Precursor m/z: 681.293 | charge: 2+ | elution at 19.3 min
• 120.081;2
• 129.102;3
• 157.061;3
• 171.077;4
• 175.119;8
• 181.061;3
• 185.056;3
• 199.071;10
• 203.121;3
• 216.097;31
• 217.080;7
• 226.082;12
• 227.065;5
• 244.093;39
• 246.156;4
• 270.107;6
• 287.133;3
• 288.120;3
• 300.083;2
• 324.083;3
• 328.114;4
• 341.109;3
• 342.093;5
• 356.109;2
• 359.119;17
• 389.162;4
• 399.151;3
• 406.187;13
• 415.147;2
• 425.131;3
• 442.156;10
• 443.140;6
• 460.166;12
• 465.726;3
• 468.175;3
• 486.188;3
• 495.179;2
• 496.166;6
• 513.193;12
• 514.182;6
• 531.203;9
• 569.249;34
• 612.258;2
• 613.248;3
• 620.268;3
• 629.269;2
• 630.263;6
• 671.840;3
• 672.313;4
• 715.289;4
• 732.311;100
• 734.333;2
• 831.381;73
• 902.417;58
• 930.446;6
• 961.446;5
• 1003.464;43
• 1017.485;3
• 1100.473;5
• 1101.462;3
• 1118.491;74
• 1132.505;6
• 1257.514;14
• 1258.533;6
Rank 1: unassigned
Neutral mass: 1360.571 Da

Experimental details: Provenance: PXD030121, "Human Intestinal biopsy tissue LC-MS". The biological source of the sample is Homo sapiens. Sample details: material: colon biopsy tissue; clinical group: severe ulcerative colitis; treatment: none (no infliximab history). Protein digestion was performed with trypsin. Acquired on Orbitrap Exploris 480 with HCD.